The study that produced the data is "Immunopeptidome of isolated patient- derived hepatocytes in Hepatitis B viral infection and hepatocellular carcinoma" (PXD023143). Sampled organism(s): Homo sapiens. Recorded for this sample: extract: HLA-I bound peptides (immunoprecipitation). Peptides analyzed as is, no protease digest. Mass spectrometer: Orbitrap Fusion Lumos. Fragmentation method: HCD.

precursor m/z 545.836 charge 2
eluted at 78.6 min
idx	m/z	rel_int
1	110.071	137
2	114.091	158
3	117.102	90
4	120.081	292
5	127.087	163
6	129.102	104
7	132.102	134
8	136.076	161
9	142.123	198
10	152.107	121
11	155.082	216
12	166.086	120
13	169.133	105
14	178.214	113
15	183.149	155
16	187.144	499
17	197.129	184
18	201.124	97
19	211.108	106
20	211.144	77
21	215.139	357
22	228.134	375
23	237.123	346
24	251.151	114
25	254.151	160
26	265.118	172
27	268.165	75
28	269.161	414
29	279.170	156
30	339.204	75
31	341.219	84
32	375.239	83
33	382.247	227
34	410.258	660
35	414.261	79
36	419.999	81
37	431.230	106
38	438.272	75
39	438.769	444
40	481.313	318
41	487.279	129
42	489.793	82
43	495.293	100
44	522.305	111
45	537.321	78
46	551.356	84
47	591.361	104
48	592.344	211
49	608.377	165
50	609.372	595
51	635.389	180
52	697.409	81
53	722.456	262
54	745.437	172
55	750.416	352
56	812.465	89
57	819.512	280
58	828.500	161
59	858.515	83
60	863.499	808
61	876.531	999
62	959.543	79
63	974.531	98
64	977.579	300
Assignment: LTGPIQVIHL (secure, 99%)
Theoretical neutral mass: 1089.6546 Da | Backbone bonds with an ion: 9 of 9 | Precursor neutral mass: 1089.657 Da
Fragment ions:
132.102  y1
269.161  y2
382.247  y3
481.313  y4
609.372  y5
722.456  y6
819.512  y7
410.258  y7^2
876.531  y8
438.769  y8^2
977.579  y9
215.139  b2
114.091  y1-H2O
251.151  y2-H2O
197.129  b2-H2O
254.151  b3-H2O
592.344  b6-H2O
187.144  a2
537.321  parent-NH3^2
127.087  int GP-CO
155.082  int GP
183.149  int PI-CO
211.144  int PI
268.165  int GPI
339.204  int PIQ
438.272  int PIQV
551.356  int PIQVI
110.071  imm. H
Another precursor seems to contribute: VQIDITRVF, 2+, precursor 545.82. Ions: y1 166.086, b2 228.134, b3 341.219, y4 522.305, y5 635.389, y6 750.416, y7 863.499